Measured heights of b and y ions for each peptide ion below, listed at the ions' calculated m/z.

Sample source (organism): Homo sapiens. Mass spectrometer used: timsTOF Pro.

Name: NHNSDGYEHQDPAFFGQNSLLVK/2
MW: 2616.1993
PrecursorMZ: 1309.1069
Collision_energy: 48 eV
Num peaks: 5
568.211 100 b5
917.338 67 b8
1054.397 40 b9
1297.483 86 b11
1320.731 95 y12

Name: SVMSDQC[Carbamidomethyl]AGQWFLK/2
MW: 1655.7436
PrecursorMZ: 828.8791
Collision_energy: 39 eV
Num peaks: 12
318.148 60 b3
407.265 86 y3
520.207 93 b5
593.345 89 y4
778.425 100 y6
808.296 72 b7
849.462 55 y7
879.333 95 b8
1009.492 56 y8
1137.551 33 y9
1252.578 11 y10
1339.610 33 y11

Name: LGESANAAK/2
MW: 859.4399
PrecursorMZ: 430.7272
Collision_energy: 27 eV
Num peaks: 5
403.230 48 y4
474.267 35 y5
561.299 53 y6
690.342 58 y7
747.363 100 y8

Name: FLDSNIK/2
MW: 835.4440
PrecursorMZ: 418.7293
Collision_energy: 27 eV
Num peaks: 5
374.240 83 y3
376.187 100 b3
461.272 57 y4
576.299 81 y5
689.383 71 y6

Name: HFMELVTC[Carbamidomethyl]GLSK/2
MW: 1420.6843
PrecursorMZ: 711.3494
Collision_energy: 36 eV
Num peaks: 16
285.135 99 b2
347.229 45 y3
404.250 63 y4
416.175 13 b3
545.218 57 b4
564.281 61 y5
658.302 64 b5
665.329 60 y6
757.370 35 b6
764.397 66 y7
858.418 31 b7
877.481 13 y8
1006.524 54 y9
1018.448 42 b8
1137.564 100 y10
1284.633 47 y11

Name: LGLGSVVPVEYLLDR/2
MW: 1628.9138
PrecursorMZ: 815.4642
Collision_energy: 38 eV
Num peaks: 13
428.250 71 b5
516.314 65 y4
527.319 58 b6
626.387 46 b7
679.377 42 y5
723.440 67 b8
808.420 23 y6
822.508 66 b9
907.488 45 y7
1004.541 100 y8
1103.609 58 y9
1202.678 34 y10
1289.710 17 y11

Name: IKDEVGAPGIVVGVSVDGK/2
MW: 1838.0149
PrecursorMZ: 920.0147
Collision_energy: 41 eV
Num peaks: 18
486.256 54 b4
505.262 100 y5
585.324 89 b5
604.330 41 y6
661.352 77 y7
713.383 78 b7
760.420 65 y8
810.436 15 b8
867.457 57 b9
972.572 28 y10
980.541 26 b10
1029.594 22 y11
1079.609 86 b11
1126.647 47 y12
1178.678 96 b12
1197.684 42 y13
1235.699 69 b13
1254.705 29 y14